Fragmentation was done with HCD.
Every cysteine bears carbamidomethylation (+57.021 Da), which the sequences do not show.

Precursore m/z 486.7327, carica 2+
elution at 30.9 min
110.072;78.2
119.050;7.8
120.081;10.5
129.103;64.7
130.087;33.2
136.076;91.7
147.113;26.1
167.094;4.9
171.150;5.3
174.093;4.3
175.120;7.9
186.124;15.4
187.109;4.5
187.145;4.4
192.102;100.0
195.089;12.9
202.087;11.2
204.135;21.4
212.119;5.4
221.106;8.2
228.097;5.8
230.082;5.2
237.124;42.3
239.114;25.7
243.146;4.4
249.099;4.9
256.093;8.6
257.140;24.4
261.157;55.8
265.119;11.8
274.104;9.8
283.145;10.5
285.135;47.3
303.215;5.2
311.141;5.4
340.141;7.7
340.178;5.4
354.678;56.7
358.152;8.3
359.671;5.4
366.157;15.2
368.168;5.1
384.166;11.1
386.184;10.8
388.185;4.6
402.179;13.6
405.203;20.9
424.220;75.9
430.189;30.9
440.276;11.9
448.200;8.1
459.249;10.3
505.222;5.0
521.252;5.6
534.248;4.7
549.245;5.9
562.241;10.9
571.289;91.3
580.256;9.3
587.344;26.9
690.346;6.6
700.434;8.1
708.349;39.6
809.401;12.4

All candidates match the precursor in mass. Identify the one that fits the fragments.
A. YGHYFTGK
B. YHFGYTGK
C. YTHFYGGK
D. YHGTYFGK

C fits best. b and y ions matched in the spectrum: 5 for A, 6 for B, 12 for C and 5 for D.

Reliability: 99%
Ion assignments: immonium H 110.072, immonium F 120.081, y1-H2O 129.103, y1-NH3 130.087, immonium Y 136.076, y1 147.113, y2-H2O 186.124, y2-NH3 187.109, y2 204.135, TH-H2O internal 221.106, a2 237.124, TH internal 239.114, y3-H2O 243.146, HF-CO internal 257.140, y3 261.157, b2 265.119, FY-CO internal 283.145, HF internal 285.135, FY internal 311.141, y6^2 354.678, b3-H2O 384.166, THF internal 386.184, b3 402.179, y7^2 405.203, y4 424.220, HFY internal 448.200, HFYG internal 505.222, a4 521.252, b4 549.245, y5 571.289, y6 708.349, y7 809.401